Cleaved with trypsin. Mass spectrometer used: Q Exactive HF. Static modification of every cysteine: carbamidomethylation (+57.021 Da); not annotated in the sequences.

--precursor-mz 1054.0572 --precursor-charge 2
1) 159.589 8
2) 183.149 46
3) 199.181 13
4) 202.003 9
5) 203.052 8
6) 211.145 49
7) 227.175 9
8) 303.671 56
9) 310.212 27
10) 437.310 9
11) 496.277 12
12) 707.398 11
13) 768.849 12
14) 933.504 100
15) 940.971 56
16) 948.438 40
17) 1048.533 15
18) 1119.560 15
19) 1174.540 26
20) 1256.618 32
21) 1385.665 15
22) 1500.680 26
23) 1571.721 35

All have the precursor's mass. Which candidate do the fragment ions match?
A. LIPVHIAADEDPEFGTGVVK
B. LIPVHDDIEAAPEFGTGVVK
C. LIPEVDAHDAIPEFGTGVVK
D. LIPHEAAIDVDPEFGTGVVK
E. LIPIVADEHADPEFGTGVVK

(E)

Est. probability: 0.99
Fragment assignments: {"y7": 707.398, "y9": 933.504, "y10": 1048.533, "y11": 1119.560, "y12": 1256.618, "y13": 1385.665, "y14": 1500.680, "y15": 1571.721, "y18^2+": 940.971, "b2": 227.175, "b4": 437.310, "a2": 199.181, "int IP-28": 183.149, "int IP": 211.145, "int PIV": 310.212, "int PIVAD": 496.277}